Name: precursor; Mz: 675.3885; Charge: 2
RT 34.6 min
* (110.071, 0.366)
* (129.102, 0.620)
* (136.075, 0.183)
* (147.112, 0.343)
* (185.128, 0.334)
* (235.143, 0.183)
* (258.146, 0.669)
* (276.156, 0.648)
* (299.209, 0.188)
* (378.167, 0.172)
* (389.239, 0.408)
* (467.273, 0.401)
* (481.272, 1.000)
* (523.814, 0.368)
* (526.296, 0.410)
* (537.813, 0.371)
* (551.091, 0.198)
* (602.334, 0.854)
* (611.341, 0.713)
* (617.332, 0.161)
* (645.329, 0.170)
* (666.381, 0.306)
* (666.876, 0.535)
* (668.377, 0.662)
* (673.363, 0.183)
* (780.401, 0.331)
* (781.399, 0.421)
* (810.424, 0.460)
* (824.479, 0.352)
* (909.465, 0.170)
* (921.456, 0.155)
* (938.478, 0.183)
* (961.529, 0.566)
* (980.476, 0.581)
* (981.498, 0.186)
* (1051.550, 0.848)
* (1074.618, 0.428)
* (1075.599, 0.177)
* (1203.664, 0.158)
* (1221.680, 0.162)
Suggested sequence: KGILQHFHIEK (confident)
Modifications: none
Mass error: +0.7 ppm
Protein: Chordin-like protein 1 (CHRDL1, Q9BU40)
Residues: 383-393
Assignments:
* (110.071, 0.366) [imm H]
* (129.102, 0.620) [y1-H2O]
* (136.075, 0.183) [unassigned]
* (147.112, 0.343) [y1]
* (185.128, 0.334) [unassigned]
* (235.143, 0.183) [unassigned]
* (258.146, 0.669) [y2-H2O]
* (276.156, 0.648) [y2]
* (299.209, 0.188) [b3]
* (378.167, 0.172) [unassigned]
* (389.239, 0.408) [y3]
* (467.273, 0.401) [unassigned]
* (481.272, 1.000) [b8 2+]
* (523.814, 0.368) [unassigned]
* (526.296, 0.410) [y4]
* (537.813, 0.371) [b9 2+]
* (551.091, 0.198) [unassigned]
* (602.334, 0.854) [b10 2+]
* (611.341, 0.713) [y10 2+]
* (617.332, 0.161) [unassigned]
* (645.329, 0.170) [unassigned]
* (666.381, 0.306) [p-H2O 2+]
* (666.876, 0.535) [p-NH3 2+]
* (668.377, 0.662) [unassigned]
* (673.363, 0.183) [y5]
* (780.401, 0.331) [unassigned]
* (781.399, 0.421) [unassigned]
* (810.424, 0.460) [y6]
* (824.479, 0.352) [b7]
* (909.465, 0.170) [unassigned]
* (921.456, 0.155) [y7-NH3]
* (938.478, 0.183) [y7]
* (961.529, 0.566) [b8]
* (980.476, 0.581) [unassigned]
* (981.498, 0.186) [unassigned]
* (1051.550, 0.848) [y8]
* (1074.618, 0.428) [b9]
* (1075.599, 0.177) [unassigned]
* (1203.664, 0.158) [b10]
* (1221.680, 0.162) [y10]

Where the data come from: The sample was taken from Homo sapiens. The enzyme used for digestion was trypsin. Which fragmentation method? HCD.